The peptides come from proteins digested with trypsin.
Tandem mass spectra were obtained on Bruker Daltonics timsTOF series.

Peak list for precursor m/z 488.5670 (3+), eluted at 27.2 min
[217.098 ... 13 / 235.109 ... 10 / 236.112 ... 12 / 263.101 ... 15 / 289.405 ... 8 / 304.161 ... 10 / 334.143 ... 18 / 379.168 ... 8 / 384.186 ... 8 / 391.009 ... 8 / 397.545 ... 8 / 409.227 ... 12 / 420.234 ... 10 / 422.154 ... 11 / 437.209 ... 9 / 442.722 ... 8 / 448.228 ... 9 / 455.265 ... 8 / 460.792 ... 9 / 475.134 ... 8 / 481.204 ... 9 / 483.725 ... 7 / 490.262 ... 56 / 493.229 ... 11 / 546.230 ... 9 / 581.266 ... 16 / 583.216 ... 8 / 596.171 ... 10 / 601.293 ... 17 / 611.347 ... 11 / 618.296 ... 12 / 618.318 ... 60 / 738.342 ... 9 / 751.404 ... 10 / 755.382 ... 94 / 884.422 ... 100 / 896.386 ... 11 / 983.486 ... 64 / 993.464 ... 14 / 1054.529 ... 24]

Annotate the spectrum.
ion	m/z
y7	884.422
y6	755.382
y8	983.486
y5	618.318
y4	490.262
y9	1054.529
y10++	601.293
b2	263.101
y2	304.161
a2	235.109
y6-NH3	738.342
b4	481.204
y7++	442.722

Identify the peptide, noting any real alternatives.
FDFAVEHQSVER, 0.99

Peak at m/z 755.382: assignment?
For m/z 755.382, the assignment is y6: the last 6 residues (HQSVER), charge 1+.

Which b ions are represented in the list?
b2 and b4.

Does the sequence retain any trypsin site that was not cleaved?
No.

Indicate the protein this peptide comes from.
ATP synthase subunit delta (atpH, P0ABA5, Escherichia coli), residues 16 to 27.